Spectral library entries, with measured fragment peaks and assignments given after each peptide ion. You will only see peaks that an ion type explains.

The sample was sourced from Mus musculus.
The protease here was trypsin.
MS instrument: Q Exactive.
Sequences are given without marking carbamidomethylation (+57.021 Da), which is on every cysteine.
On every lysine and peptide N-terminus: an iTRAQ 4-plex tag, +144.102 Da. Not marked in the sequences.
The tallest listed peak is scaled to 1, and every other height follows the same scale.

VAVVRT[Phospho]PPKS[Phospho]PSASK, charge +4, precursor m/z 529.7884
112.087	0.10 imm R-NH3
145.109	0.28 whole tag
216.182	0.10 a1
291.214	0.24 y1
335.230	0.15 b5²⁺
370.256	0.09 internal PK
376.749	1.00 b6-H3PO4²⁺
378.246	0.23 y2
414.284	0.16 b3
425.738	0.18 b6²⁺
449.285	0.12 y3
487.795	0.08 y7-H3PO4²⁺
584.850	0.53 y9-H3PO4²⁺
633.370	0.37 y5
702.392	0.11 y6-H3PO4
Match confidence: 99%

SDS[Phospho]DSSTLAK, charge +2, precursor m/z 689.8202
145.109	0.37 whole tag
204.146	0.15 a1
232.142	0.23 b1
291.216	1.00 y1
347.169	0.46 b2
362.253	0.73 y2
416.191	0.22 b3-H3PO4
475.336	0.35 y3
531.218	0.69 b4-H3PO4
576.385	0.19 y4
618.252	0.07 b5-H3PO4
640.833	0.84 precursor-H3PO4²⁺
663.416	0.17 y5
750.449	0.54 y6
806.326	0.06 b7-H3PO4
865.474	0.16 y7
919.408	0.07 b8-H3PO4
934.495	0.17 y8-H3PO4
990.447	0.06 b9-H3PO4
1049.521	0.16 y9-H3PO4
Match confidence: 98%

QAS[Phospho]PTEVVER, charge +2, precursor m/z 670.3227
112.087	0.17 imm R-NH3
145.109	0.58 whole tag
158.093	0.19 y1-NH3
175.119	1.00 y1
201.124	0.06 internal EV-CO
229.118	0.08 internal EV
245.171	0.13 a1
273.169	0.34 b1
287.135	0.06 y2-NH3
304.161	0.06 y2
328.150	0.06 internal PTE
413.228	0.62 b3-H3PO4
427.219	0.08 internal PTEV
502.299	0.30 y4
621.332	0.53 precursor-H3PO4²⁺
740.370	0.15 b6-H3PO4
829.441	0.84 y7
898.462	0.21 y8-H3PO4
969.500	0.44 y9-H3PO4
Match confidence: 99%